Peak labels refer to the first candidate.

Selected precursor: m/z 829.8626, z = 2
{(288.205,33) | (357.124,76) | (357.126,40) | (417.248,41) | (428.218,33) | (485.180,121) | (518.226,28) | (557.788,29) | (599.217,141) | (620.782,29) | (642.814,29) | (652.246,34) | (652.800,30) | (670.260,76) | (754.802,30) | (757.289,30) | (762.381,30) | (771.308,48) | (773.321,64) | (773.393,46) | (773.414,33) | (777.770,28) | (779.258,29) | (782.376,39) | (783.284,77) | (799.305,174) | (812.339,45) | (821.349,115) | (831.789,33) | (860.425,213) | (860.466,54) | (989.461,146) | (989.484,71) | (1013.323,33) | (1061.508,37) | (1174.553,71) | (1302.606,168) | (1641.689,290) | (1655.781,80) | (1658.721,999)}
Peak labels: 288.21 = y2, 417.25 = y3, 773.39 = y6, 860.43 = y7, 989.46 = y8, 1174.55 = y10, 1302.61 = y11, 773.32 = y12^2+, 357.12 = b2, 485.18 = b3, 599.22 = b4, 670.26 = b5, 799.31 = b6, 652.25 = b5-H2O, 771.31 = a6, 821.35 = precursor-NH3^2+, 1658.72 = precursor
Top candidate: LY[Phospho]QNAESNNQELR
Assignment confidence: 99%
Molecular formula: C65H104N21O28P; Calculated monoisotopic mass: 1657.7097 Da; Precursor mass error: +0.6 ppm; Bonds covered: 9 of 12; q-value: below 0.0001; Source protein: Angiogenic factor with G patch and FHA domains 1 (AGGF1, Q8N302); Taxon: Homo sapiens

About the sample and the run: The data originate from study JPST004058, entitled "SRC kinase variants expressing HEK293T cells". Species: Homo sapiens. Sample conditions: strain: HEK293T; material: cell lysate; extract: TiO2 phosphopeptide enrichment. The proteins had been digested by trypsin.